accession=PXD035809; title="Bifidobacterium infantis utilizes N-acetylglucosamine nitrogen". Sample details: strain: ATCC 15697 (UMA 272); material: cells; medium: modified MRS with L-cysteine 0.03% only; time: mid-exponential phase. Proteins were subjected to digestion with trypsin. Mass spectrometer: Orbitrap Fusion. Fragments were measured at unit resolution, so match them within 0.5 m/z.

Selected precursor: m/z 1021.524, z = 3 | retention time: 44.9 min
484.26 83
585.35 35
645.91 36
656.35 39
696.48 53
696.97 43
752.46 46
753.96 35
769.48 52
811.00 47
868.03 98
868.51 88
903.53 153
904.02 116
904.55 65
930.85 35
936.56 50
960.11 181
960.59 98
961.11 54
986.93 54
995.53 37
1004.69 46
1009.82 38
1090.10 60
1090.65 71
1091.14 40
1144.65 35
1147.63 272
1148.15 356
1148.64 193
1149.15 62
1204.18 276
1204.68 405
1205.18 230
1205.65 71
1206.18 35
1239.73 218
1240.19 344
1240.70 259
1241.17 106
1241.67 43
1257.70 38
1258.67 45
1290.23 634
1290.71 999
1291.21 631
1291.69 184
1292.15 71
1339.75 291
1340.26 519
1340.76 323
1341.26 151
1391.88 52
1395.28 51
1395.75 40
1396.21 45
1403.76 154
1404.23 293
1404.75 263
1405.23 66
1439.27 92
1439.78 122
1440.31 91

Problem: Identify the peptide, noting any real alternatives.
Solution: NAAQVTALDEMLADLDTPLDHVVALEAAR - confident, 99%

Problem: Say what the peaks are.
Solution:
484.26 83 b5
585.35 35 b6
645.91 36 y12 2+
656.35 39 b7
696.48 53 y13 2+
696.97 43 n/a
752.46 46 b8-NH3
753.96 35 y14 2+
769.48 52 b8
811.00 47 n/a
868.03 98 y16 2+
868.51 88 n/a
903.53 153 y17 2+
904.02 116 n/a
904.55 65 n/a
930.85 35 n/a
936.56 50 n/a
960.11 181 y18 2+ or y27 3+
960.59 98 n/a
961.11 54 n/a
986.93 54 n/a
995.53 37 b10-H2O
1004.69 46 n/a
1009.82 38 n/a
1090.10 60 y20 2+
1090.65 71 n/a
1091.14 40 n/a
1144.65 35 b11
1147.63 272 y21 2+
1148.15 356 n/a
1148.64 193 n/a
1149.15 62 n/a
1204.18 276 y22 2+
1204.68 405 n/a
1205.18 230 n/a
1205.65 71 n/a
1206.18 35 n/a
1239.73 218 y23 2+
1240.19 344 n/a
1240.70 259 b12-NH3
1241.17 106 n/a
1241.67 43 n/a
1257.70 38 b12
1258.67 45 n/a
1290.23 634 y24 2+
1290.71 999 y12
1291.21 631 n/a
1291.69 184 n/a
1292.15 71 n/a
1339.75 291 y25 2+
1340.26 519 n/a
1340.76 323 n/a
1341.26 151 n/a
1391.88 52 y13
1395.28 51 n/a
1395.75 40 n/a
1396.21 45 n/a
1403.76 154 y26 2+
1404.23 293 n/a
1404.75 263 n/a
1405.23 66 n/a
1439.27 92 y27 2+
1439.78 122 n/a
1440.31 91 n/a